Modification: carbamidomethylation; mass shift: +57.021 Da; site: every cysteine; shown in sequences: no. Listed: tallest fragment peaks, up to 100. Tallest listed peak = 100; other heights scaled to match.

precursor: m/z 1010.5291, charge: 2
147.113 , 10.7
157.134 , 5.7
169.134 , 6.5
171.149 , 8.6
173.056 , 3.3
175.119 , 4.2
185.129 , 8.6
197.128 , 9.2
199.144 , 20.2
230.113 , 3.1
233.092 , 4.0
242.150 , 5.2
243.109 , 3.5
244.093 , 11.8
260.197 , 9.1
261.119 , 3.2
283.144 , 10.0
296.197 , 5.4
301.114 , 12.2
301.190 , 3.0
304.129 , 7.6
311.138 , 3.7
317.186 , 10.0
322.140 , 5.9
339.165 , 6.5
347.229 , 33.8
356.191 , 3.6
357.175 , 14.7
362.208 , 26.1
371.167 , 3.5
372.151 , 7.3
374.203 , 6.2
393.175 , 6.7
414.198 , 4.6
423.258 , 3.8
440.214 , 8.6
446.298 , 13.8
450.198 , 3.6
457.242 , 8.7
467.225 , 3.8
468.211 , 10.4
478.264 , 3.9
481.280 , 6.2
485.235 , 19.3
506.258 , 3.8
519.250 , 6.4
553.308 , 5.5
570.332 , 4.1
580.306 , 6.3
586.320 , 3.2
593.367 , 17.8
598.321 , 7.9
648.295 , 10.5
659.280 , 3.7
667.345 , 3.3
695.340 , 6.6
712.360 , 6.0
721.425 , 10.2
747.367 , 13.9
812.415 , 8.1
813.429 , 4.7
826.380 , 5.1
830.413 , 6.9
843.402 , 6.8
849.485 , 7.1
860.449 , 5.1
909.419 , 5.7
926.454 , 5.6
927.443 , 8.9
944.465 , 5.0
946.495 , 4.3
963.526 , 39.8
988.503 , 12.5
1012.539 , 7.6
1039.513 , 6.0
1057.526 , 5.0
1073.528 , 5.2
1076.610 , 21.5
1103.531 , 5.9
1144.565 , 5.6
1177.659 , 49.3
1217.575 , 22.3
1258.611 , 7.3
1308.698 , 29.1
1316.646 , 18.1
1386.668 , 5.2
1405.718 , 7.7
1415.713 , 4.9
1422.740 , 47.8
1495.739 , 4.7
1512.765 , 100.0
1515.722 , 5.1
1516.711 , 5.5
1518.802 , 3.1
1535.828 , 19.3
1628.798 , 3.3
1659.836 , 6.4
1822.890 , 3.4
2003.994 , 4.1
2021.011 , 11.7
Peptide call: LAGDQLNMTINQQFVSLK (confidence 0.99)
PTMs: none; Calculated monoisotopic mass: 2019.0459 Da; Intensity explained: 49%; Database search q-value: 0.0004; Species: Nematostella vectensis; Measured neutral mass: 2019.044 Da
Annotation: y1 = 147.11, a2 = 157.13, internal-GD = 173.06, b2 = 185.13, b3 = 242.15, internal-NQ = 243.11, internal-DQ = 244.09, y2 = 260.20, internal-GDQ = 301.11, b4-H2O = 339.17, y3 = 347.23, internal-QLN = 356.19, b4 = 357.18, internal-NQQ = 371.17, internal-AGDQ = 372.15, internal-GDQL = 414.20, y4 = 446.30, a5 = 457.24, b5-H2O = 467.23, b5-NH3 = 468.21, b5 = 485.24, b6-H2O = 580.31, y5 = 593.37, b6 = 598.32, b7-NH3 = 695.34, b7 = 712.36, y6 = 721.43, b8-NH3 = 826.38, b8 = 843.40, y7 = 849.49, y8-NH3 = 946.50, y8 = 963.53, b10 = 1057.53, y9 = 1076.61, y10 = 1177.66, y11 = 1308.70, y12-NH3 = 1405.72, y12 = 1422.74, y13-NH3 = 1518.80, y13 = 1535.83

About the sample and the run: Sample origin: Nematostella vectensis. Proteins were proteolysed with trypsin. Instrument = Q Exactive. These are deconvoluted peaks, so an ion of higher charge, the precursor included, can appear at its 1+ m/z.